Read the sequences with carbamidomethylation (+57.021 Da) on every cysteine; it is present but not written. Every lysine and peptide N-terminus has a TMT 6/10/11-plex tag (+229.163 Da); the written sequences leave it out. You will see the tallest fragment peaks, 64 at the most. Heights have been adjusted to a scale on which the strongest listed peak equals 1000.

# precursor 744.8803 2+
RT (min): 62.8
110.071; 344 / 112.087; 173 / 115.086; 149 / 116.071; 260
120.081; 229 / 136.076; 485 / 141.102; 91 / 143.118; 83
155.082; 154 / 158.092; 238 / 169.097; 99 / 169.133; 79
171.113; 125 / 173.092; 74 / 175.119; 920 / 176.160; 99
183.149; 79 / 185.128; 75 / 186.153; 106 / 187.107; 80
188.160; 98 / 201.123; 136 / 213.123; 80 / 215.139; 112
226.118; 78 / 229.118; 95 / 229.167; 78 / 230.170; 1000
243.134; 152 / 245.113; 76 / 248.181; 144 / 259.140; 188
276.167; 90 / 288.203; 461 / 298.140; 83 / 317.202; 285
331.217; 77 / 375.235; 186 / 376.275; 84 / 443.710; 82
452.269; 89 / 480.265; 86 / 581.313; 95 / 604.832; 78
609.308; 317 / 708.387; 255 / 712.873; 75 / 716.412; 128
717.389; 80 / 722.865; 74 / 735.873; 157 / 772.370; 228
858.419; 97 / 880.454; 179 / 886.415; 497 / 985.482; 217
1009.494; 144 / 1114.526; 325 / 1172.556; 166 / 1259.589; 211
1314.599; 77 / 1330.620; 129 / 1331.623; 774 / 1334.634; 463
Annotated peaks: 175.12 = y1 | 276.17 = y2 | 375.24 = y3 | 717.39 = y6 | 880.45 = y7 | 1009.49 = y8 | 1172.56 = y9 | 317.20 = b1 | 480.27 = b2 | 609.31 = b3 | 772.37 = b4 | 886.42 = b5 | 985.48 = b6 | 1114.53 = b7 | 158.09 = y1-NH3 | 259.14 = y2-NH3 | 452.27 = a2 | 581.31 = a3 | 858.42 = a5 | 735.87 = prec-H2O++ | 201.12 = int VT | 229.12 = int VE | 112.09 = R-NH3 immonium | 136.08 = Y immonium | 230.17 = cleaved tag
Possible identities:
1. SYEYNVEVTR, 99%
PTMs: only the fixed ones; Elemental formula: C63[13C]4H102N15[15N]O22; Theoretical neutral mass: 1487.7459 Da; Error: +0.1 ppm; Share of listed intensity explained: 52%; Organism: Synechococcus elongatus; Observed mass: 1487.746 Da; Residues the ladder does not order: none

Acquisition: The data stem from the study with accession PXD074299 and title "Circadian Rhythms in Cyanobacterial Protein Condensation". The sample is from Synechococcus elongatus PCC 7942 = FACHB-805. The sample: strain: PCC 7942; time: dawn; extract: insoluble pellet fraction. Proteins were subjected to digestion with trypsin. Instrument used: Orbitrap Fusion Lumos. Fragmentation used: HCD.